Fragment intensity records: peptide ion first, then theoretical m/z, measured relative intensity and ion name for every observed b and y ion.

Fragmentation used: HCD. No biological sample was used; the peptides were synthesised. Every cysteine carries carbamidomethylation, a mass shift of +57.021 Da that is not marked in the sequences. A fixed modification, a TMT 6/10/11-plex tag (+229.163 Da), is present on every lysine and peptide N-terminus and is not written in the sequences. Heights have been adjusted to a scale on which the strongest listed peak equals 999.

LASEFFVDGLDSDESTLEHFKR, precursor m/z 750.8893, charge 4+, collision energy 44
175.119 150 [y1]
343.254 340 [b1]
408.756 100 [y4++]
414.291 220 [b2]
501.323 190 [b3]
529.819 20 [y6++]
532.377 20 [y2]
580.343 30 [y7++]
623.859 60 [y8++]
630.366 999 [b4]
679.445 30 [y3]
688.380 120 [y9++]
745.894 30 [y10++]
777.434 719 [b5]
789.410 140 [y11++]
816.504 90 [y4]
846.923 90 [y12++]
924.503 250 [b6]
931.976 30 [y14++]
945.547 50 [y5]
989.489 20 [y15++]
1023.571 10 [b7]
1058.631 40 [y6]
1138.598 30 [b8]
1159.678 30 [y7]
1195.620 20 [b9]
1246.711 30 [y8]
1423.731 20 [b11]

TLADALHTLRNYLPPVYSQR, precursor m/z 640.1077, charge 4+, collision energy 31
175.119 36 [y1]
375.201 109 [y6++]
390.210 36 [y3]
423.727 999 [y7++]
476.277 54 [b7++]
479.279 109 [b11+++]
526.801 36 [b8++]
533.633 545 [b12+++]
553.273 145 [y4]
571.328 454 [b13+++]
581.981 36 [y14+++]
603.679 164 [b14+++]
630.366 164 [b4]
643.355 18 [y16+++]
652.341 109 [y5]
661.393 36 [b10++]
701.403 164 [b5]
718.415 73 [b11++]
749.394 618 [y6]
753.415 54 [y12++]
799.946 509 [b12++]
803.939 145 [y13++]
814.487 145 [b6]
846.447 763 [y7]
856.488 981 [b13++]
872.468 145 [y14++]

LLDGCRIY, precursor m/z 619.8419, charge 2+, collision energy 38
182.081 100 [y1]
295.165 50 [y2]
343.254 360 [b1]
451.266 50 [y3]
456.338 220 [b2]
472.763 539 [b6++]
529.305 70 [b7++]
571.365 859 [b3]
628.387 190 [b4]
668.318 999 [y5]
783.345 90 [y6]
788.417 120 [b5]
896.429 220 [y7]

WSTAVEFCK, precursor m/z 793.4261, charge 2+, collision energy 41
376.276 999 [y1]
416.250 639 [b1]
503.282 490 [b2]
536.306 270 [y2]
604.329 460 [b3]
675.366 829 [b4]
683.375 679 [y3]
774.435 719 [b5]
812.417 519 [y4]
903.477 649 [b6]
911.486 250 [y5]
1170.603 220 [y8]

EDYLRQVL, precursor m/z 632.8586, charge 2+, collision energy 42
132.102 110 [y1]
231.170 120 [y2]
359.213 200 [b1]
453.756 460 [y7++]
474.240 979 [b2]
515.330 60 [y4]
517.777 120 [b6++]
628.414 100 [y5]
637.303 999 [b3]
750.387 470 [b4]
791.477 519 [y6]
906.488 210 [b5]

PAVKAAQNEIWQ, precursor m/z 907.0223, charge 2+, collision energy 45
147.076 350 [y1]
327.223 50 [b1]
333.156 110 [y2]
398.260 999 [b2]
497.328 689 [b3]
498.834 529 [b6++]
562.863 589 [b7++]
619.885 999 [b8++]
684.406 370 [b9++]
854.586 380 [b4]
925.624 170 [b5]
996.661 110 [b6]
1124.719 70 [b7]
1238.762 90 [b8]

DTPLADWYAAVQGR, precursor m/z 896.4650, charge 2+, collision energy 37
175.119 240 [y1]
232.140 100 [y2]
345.197 999 [b1]
360.199 120 [y3]
446.245 619 [b2]
459.267 100 [y4]
530.305 120 [y5]
533.259 10 [y9++]
543.298 30 [b3]
601.342 140 [y6]
656.382 230 [b4]
673.846 10 [y12++]
727.419 170 [b5]
764.405 140 [y7]
842.446 829 [b6]
950.484 989 [y8]
1028.525 210 [b7]
1065.511 170 [y9]
1136.548 160 [y10]
1191.588 80 [b8]
1249.632 60 [y11]
1262.625 80 [b9]
1333.663 80 [b10]
1346.685 410 [y12]
1432.731 30 [b11]
1447.733 200 [y13]
1617.811 30 [b13]

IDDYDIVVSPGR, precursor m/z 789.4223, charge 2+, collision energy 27
175.119 130 [y1]
329.193 270 [y3]
343.254 360 [b1]
416.225 270 [y4]
458.281 519 [b2]
515.294 110 [y5]
573.308 939 [b3]
614.362 130 [y6]
727.446 999 [y7]
736.371 60 [b4]
842.473 60 [y8]
851.398 849 [b5]
964.482 160 [b6]
1005.536 519 [y9]
1063.551 180 [b7]
1120.563 220 [y10]
1162.619 170 [b8]
1235.590 150 [y11]
1249.651 120 [b9]

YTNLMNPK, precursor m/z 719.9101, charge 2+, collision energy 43
376.276 300 [y1]
393.234 390 [b1]
473.328 999 [y2]
494.281 190 [b2]
587.371 140 [y3]
608.324 490 [b3]
718.412 70 [y4]
721.408 310 [b4]
831.496 20 [y5]
852.449 140 [b5]
945.539 20 [y6]
966.492 110 [b6]
1046.587 20 [y7]

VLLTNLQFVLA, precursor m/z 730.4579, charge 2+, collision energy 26
203.139 316 [y2]
302.207 53 [y3]
329.239 26 [b1]
449.276 53 [y4]
555.407 316 [b3]
656.454 158 [b4]
770.497 815 [b5]
883.581 473 [b6]
1011.640 999 [b7]
1158.708 473 [b8]
1257.777 210 [b9]

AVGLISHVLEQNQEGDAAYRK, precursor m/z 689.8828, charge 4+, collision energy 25
376.276 30 [y1]
419.261 260 [y5++]
454.282 579 [b7++]
503.816 739 [b8++]
505.285 60 [y7++]
560.358 270 [b9++]
569.806 50 [y8++]
570.381 40 [b4]
617.325 30 [y14+++]
624.879 250 [b10++]
633.836 80 [y9++]
663.011 110 [y15+++]
683.465 80 [b5]
688.909 120 [b11++]
692.022 100 [y16+++]
745.930 60 [b12++]
754.886 290 [y11++]
770.497 170 [b6]
809.959 30 [b13++]
819.408 440 [y12++]
837.514 10 [y5]
874.481 40 [b14++]
875.950 999 [y13++]
907.556 30 [b7]
925.484 280 [y14++]
960.505 100 [b16++]
994.013 30 [y15++]
1037.529 10 [y16++]

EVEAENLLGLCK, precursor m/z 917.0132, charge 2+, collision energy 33
359.213 849 [b1]
376.276 509 [y1]
458.281 519 [b2]
536.306 709 [y2]
587.324 689 [b3]
588.336 100 [y8++]
649.390 200 [y3]
658.361 330 [b4]
706.412 999 [y4]
787.404 390 [b5]
819.496 480 [y5]
901.446 480 [b6]
932.580 180 [y6]
1014.531 410 [b7]
1046.623 210 [y7]
1127.615 280 [b8]
1175.666 120 [y8]
1184.636 130 [b9]
1246.703 170 [y9]
1297.720 100 [b10]
1375.745 120 [y10]
1457.751 30 [b11]
1474.814 80 [y11]

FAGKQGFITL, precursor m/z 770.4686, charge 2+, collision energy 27
233.150 40 [y2]
377.239 140 [b1]
448.276 80 [b2]
495.810 120 [b5++]
505.297 10 [b3]
524.321 60 [b6++]
597.855 480 [b7++]
654.397 999 [b8++]
678.382 10 [y6]
704.921 659 [b9++]
862.555 20 [b4]
1047.635 10 [b6]
1092.661 40 [y8]
1163.699 60 [y9]
1194.703 10 [b7]